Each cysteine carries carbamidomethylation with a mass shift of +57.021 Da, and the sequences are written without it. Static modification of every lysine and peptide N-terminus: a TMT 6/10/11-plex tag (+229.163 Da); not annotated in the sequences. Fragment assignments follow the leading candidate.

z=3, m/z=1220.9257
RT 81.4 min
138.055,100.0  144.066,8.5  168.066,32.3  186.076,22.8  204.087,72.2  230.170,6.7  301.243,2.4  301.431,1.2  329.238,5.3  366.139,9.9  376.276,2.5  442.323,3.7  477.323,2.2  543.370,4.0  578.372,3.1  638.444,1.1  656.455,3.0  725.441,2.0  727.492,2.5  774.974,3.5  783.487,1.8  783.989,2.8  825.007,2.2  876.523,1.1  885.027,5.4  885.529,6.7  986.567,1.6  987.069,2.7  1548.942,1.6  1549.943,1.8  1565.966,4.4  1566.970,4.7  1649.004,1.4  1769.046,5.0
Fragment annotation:
- 138.055: oxonium HexNAc fragment
- 144.066: oxonium HexNAc fragment
- 168.066: oxonium HexNAc-2H2O
- 186.076: oxonium HexNAc-H2O
- 204.087: oxonium HexNAc
- 230.170: intact tag
- 301.243: a1
- 329.238: b1
- 366.139: oxonium HexHexNAc
- 376.276: y1
- 442.323: b2
- 477.323: y2
- 543.370: b3
- 578.372: y3
- 638.444: b4-H2O
- 656.455: b4
- 725.441: y4
- 727.492: b5
- 783.487: Y0++
- 783.989: Y0++ M+1
- 885.027: Y1++
- 885.529: Y1++ M+1
- 986.567: Y2++
- 987.069: Y2++ M+1
- 1565.966: Y0
- 1566.970: Y0 M+1
- 1769.046: Y1
Putative IDs: {"VLTLANFTTK, glycosylated (about 2093 Da of glycan, composition uncertain), taking the precursor as the M+2 isotope peak": "90%"}

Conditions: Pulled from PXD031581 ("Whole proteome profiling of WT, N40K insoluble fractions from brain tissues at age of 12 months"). Derived from Mus musculus. Sample details: run type: fraction series; material: hippocampus; time: 12 months of age; extract: RIPA-insoluble fraction (8 M urea, 2% SDS); tmt mix: wild type and N40K transgenic; fraction: 32. enzyme=trypsin. Instrument: Q Exactive HF; fragmentation: HCD.